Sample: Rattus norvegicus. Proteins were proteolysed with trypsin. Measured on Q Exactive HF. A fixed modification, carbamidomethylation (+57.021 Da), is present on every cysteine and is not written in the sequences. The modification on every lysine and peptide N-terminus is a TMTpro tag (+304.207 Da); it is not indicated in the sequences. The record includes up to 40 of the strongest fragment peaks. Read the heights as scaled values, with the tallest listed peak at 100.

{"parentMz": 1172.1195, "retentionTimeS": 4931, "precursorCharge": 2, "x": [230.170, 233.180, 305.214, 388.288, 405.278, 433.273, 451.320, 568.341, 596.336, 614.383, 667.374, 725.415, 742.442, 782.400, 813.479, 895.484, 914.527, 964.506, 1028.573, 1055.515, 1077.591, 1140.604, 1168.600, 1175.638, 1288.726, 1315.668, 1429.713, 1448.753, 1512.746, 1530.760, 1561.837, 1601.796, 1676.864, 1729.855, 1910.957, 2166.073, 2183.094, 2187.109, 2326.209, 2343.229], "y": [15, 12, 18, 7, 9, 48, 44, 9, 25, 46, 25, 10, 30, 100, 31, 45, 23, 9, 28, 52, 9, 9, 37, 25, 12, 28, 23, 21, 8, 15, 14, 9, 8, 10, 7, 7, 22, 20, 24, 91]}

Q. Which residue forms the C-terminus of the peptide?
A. Lysine, K.

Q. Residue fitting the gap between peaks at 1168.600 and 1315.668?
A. A residue mass of 147.068, that of phenylalanine (F), matches the observed gap of 147.068.

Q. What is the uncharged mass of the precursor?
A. 2342.224 Da, where the mass equals 2 times (m/z − 1.00728).

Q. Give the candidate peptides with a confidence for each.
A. QYADICLFNTAQYK
Estimated probability: 99%

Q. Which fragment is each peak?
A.
451.320	y1
614.383	y2
742.442	y3
813.479	y4
914.527	y5
1028.573	y6
1175.638	y7
1288.726	y8
1448.753	y9
1561.837	y10
1676.864	y11
1910.957	y13
433.273	b1
596.336	b2
667.374	b3
782.400	b4
895.484	b5
1055.515	b6
1168.600	b7
1315.668	b8
1429.713	b9
1530.760	b10
1601.796	b11
1729.855	b12
725.415	y3-NH3
1512.746	b10-H2O
405.278	a1
568.341	a2
1140.604	a7
2343.229	p
305.214	cleaved tag

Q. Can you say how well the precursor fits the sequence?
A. Calculated m/z 1172.1186 implies an error of +0.8 ppm.

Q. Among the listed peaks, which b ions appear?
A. b1, b2, b3, b4, b5, b6, b7, b8, b9, b10, b11 and b12.

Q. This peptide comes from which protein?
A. Beta-arrestin-1 (Arrb1, P29066), residues 237 to 250.